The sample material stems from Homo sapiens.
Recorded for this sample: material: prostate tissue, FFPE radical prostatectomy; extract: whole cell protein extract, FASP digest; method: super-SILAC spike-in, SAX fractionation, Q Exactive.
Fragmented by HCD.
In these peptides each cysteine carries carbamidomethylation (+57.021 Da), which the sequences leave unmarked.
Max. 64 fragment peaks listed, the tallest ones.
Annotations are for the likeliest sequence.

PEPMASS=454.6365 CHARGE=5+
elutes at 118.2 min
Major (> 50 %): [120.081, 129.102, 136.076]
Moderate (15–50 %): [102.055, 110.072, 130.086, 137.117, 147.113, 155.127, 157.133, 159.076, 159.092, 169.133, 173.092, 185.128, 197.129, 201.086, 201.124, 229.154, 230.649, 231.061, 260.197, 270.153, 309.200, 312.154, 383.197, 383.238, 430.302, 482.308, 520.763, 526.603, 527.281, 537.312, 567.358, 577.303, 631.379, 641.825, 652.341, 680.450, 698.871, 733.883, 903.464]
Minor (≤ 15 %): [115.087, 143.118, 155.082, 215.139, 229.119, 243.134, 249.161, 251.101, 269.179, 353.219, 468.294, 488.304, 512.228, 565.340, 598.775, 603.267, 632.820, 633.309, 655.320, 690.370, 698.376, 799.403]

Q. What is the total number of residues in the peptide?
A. 19 amino acid residues.

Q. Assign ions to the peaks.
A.
mz,ion
147.113,y1 +K
260.197,y2 +I
488.304,y4 +DI
903.464,y7 +DYH
520.763,y8^2 +H
577.303,y9^2 +L
641.825,y10^2 +E
698.376,y11^2 +L
733.883,y12^2 +A
129.102,y1-H2O
130.086,y1-NH3
632.820,y10-H2O^2
633.309,y10-NH3^2
312.154,internal PVD
102.055,imm E
110.072,imm H
136.076,imm Y

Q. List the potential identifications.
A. YKPVDAEALELHDYHDIIK
Posterior probability: 99%

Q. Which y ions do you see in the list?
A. y1, y2, y4, y7, y8, y9, y10, y11 and y12.

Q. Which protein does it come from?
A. Bromodomain-containing protein 3 (BRD3, Q15059), residues 335 to 353.

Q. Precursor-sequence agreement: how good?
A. Theoretical m/z = 454.6358, thus error = +1.5 ppm.